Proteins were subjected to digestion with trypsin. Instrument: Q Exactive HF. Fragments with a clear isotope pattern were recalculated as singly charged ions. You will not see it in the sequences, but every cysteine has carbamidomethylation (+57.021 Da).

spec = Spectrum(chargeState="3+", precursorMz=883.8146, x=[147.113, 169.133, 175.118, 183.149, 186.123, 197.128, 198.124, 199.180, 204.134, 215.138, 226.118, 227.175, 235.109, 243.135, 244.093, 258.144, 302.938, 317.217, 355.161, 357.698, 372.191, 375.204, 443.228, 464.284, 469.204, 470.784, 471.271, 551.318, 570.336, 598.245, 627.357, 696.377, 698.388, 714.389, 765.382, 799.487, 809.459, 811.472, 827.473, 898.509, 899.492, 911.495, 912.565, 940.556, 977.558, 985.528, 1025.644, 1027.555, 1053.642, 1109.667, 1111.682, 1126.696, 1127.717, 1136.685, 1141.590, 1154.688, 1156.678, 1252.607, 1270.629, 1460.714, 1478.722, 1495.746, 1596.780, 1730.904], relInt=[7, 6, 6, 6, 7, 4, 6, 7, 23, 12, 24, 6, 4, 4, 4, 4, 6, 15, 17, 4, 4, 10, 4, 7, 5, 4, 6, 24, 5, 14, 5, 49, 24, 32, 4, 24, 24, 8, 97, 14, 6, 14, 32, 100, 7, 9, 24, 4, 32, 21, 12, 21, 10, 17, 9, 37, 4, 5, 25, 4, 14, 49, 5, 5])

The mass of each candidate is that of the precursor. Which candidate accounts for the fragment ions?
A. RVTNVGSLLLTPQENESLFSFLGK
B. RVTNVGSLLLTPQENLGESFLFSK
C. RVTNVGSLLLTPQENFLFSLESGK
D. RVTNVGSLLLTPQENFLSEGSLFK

Selected: A, RVTNVGSLLLTPQENESLFSFLGK. Compare the matched b and y ions: 23 for A, 16 for B, 17 for C and 19 for D.

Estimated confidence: 0.99
Assignments:
147.113,y1
204.134,y2
317.217,y3
464.284,y4
551.318,y5
698.388,y6
811.472,y7
898.509,y8
1027.555,y9
1141.590,y10
1270.629,y11
1495.746,y13
1596.780,y14
471.271,b4
570.336,b5
627.357,b6
714.389,b7
357.698,b7++
827.473,b8
940.556,b9
470.784,b9++
1053.642,b10
1154.688,b11
186.123,y2-H2O
1478.722,y13-NH3
696.377,b7-H2O
809.459,b8-H2O
1136.685,b11-H2O
912.565,a9
1025.644,a10
1126.696,a11
197.128,internal LT-H2O
198.124,internal PQ-CO
199.180,internal LL-CO
215.138,internal LT
226.118,internal PQ
227.175,internal LL
235.109,internal FS
244.093,internal EN
258.144,internal GSL
355.161,internal PQE
372.191,internal TNVG
469.204,internal PQEN
598.245,internal PQENE